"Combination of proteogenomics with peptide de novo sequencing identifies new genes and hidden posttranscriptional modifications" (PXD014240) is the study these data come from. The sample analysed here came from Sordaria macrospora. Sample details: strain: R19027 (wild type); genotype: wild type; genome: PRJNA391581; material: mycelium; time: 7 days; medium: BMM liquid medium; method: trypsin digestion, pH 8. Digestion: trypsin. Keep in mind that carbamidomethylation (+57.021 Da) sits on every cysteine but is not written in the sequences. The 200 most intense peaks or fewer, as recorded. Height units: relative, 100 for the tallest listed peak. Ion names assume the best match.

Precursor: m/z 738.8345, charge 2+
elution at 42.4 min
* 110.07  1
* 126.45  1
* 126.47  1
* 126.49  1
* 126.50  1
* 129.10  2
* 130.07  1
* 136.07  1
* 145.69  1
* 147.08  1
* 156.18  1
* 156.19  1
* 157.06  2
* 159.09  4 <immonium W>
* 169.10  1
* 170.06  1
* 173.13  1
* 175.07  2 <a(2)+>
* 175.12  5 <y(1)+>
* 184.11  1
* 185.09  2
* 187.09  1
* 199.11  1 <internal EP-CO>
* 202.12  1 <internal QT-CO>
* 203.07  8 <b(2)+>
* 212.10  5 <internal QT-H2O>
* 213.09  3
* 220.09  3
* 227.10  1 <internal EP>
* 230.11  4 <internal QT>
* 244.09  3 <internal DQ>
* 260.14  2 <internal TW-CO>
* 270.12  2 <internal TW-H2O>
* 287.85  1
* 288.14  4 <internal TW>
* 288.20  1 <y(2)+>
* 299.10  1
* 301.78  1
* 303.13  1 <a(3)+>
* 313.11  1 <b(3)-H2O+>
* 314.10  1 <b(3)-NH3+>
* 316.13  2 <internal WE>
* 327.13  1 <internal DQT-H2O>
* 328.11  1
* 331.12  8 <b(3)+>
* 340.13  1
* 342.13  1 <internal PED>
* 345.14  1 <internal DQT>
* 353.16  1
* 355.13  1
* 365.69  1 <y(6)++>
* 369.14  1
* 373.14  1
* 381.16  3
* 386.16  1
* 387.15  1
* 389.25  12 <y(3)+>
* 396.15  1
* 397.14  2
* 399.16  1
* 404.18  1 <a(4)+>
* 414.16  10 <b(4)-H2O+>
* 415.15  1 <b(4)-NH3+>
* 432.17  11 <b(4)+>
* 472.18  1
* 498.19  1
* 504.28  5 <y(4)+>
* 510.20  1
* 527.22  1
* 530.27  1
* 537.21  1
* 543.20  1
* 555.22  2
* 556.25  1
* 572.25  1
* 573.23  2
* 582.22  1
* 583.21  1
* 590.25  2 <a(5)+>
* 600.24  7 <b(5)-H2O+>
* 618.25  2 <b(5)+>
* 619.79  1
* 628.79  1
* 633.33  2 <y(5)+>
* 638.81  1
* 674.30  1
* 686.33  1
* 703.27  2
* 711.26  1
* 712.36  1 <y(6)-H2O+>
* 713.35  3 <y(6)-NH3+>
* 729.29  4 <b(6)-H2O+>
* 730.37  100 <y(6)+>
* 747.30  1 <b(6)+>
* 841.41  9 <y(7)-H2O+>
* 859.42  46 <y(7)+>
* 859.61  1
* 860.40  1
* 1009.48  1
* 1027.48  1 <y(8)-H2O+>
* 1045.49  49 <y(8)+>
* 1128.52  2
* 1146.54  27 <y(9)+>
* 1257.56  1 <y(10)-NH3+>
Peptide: SDQTWEPEDTLR
P(correct): 0.99
Modified residues: none | Chemical formula: C62H93N17O25 | Calculated monoisotopic mass: 1475.6529 Da | Precursor mass error: +1.1 ppm | Explained intensity: 85%